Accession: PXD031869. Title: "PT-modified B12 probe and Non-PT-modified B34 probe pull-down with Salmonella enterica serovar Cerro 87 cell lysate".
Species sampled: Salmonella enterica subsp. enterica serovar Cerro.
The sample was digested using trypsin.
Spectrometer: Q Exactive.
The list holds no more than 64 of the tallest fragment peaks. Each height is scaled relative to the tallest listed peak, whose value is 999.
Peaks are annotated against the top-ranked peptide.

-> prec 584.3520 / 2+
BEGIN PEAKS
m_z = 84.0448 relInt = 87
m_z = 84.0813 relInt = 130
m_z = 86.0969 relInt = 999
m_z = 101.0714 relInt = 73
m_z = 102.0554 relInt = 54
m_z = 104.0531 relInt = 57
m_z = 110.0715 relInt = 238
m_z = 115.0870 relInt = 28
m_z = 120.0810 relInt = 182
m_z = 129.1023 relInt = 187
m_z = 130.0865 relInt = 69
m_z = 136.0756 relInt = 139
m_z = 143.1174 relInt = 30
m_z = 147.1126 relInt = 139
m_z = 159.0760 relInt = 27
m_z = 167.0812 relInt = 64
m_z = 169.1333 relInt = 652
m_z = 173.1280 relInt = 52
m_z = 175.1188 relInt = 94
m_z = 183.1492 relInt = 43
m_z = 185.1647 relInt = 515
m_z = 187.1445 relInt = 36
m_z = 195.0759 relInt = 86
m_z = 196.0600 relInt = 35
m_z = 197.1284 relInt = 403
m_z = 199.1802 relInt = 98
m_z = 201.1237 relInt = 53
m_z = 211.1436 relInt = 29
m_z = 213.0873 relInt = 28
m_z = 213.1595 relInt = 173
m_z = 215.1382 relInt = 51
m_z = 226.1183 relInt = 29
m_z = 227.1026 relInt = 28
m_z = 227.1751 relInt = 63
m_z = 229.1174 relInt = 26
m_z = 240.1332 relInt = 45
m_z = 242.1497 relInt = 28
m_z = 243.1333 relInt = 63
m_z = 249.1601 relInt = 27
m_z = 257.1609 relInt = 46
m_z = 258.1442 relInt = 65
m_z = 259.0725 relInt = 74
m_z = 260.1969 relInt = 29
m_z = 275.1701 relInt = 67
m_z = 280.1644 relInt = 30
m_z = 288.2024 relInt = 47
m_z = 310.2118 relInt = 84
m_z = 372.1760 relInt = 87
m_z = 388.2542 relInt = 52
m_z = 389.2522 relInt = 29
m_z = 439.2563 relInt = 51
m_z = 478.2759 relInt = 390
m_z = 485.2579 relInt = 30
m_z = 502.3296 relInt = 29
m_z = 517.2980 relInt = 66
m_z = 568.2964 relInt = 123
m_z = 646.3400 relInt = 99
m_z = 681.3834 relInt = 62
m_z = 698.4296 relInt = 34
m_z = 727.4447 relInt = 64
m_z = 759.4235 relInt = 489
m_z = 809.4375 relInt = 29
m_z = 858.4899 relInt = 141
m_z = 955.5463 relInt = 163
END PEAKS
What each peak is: 86.0969: immonium L/I | 169.1333: internal-PV-CO | 185.1647: a2+ | 759.4235: y6+ | 197.1284: internal-PV | 478.2759: y8++ | 129.1023: y1-H2O+ | 213.1595: b2+ | 955.5463: y8+ | 858.4899: y7+ | 147.1126: y1+ | 84.0813: immonium K-NH3 | 568.2964: internal-PVLEE | 646.3400: y5+ | 84.0448: immonium E-H2O | 372.1760: internal-LEE | 310.2118: b3+ | 101.0714: immonium Q | 130.0865: y1-NH3+ | 275.1701: y2+ | 517.2980: y4+ | 258.1442: y2-NH3+ | 243.1333: internal-LE | 681.3834: internal-PVLEEI | 102.0554: immonium E | 388.2542: y3+ | 439.2563: internal-PVLE | 215.1382: internal-LE-CO | 257.1609: y2-H2O+ | 183.1492: internal-LP-CO | 485.2579: internal-LEEI | 211.1436: internal-LP | 242.1497: internal-IQ
Match: VLPVLEEIQK (low, 50%); alternatively VLPVLEELQK (low, 50%)
I/L variants: identical fragment masses.
Measured neutral mass: 1166.689 Da